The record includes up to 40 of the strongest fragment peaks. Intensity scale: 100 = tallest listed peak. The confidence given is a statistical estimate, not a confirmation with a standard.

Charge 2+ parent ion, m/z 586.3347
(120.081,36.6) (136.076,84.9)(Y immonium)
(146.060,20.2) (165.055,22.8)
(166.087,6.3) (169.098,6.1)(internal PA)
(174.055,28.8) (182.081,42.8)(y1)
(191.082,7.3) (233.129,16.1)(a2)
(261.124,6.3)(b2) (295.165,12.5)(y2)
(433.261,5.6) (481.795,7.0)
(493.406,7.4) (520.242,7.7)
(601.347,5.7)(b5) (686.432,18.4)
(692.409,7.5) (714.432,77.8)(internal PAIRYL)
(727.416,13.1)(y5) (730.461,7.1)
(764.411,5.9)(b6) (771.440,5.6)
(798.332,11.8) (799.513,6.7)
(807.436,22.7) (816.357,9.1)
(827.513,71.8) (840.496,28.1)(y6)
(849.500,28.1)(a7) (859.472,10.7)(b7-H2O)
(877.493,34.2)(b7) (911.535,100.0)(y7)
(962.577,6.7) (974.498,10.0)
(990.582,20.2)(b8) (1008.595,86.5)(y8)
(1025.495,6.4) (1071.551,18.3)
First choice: YPAIRYLLY, 99%
PTMs: none; Precursor mass error: +9.5 ppm; Cleavages seen: 8 of 8; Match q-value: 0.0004; Taxon: Homo sapiens; Observed mass: 1170.655 Da; Order not fixed by the main ion series: none

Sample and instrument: Taxon: Homo sapiens. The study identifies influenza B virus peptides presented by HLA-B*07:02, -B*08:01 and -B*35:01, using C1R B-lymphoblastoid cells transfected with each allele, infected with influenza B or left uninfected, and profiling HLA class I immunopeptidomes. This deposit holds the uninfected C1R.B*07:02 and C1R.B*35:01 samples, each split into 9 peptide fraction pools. Recorded for this sample: strain: C1R.B*35:01; material: B-lymphoblastoid cells; genotype: transfected with HLA-B*35:01; treatment: uninfected; extract: HLA class I peptides immunopurified with W6/32 antibody; fraction: pool 6. The analysis was done without digesting the sample with a protease. The measurements were made on Q Exactive.